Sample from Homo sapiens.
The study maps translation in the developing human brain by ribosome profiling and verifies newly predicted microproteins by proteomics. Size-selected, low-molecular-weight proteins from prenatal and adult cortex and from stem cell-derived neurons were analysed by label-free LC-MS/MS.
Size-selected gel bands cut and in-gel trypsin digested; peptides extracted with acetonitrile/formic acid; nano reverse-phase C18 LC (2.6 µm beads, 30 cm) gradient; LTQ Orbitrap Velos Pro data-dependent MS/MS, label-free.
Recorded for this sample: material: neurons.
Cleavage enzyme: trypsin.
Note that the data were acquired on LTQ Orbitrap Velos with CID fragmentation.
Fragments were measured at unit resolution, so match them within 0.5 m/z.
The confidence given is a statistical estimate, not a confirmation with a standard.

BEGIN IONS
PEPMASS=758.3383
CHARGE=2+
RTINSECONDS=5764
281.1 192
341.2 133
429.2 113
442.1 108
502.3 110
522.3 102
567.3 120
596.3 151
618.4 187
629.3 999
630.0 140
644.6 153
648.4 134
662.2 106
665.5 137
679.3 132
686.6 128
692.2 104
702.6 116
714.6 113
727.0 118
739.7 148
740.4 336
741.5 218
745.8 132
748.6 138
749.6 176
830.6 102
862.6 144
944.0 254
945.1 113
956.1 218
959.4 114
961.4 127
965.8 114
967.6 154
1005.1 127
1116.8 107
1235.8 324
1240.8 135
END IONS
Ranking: {"M[+15.9949]GAPESGLAEYLFD": "75%"}
Fragment annotation:
- y2, 281.1
- y5, 686.6
- y11, 1240.8
- b5, 502.3
- b9, 830.6
- b10, 959.4
- b12, 1235.8
- y6-NH3, 740.4
- prec-H2O++, 749.6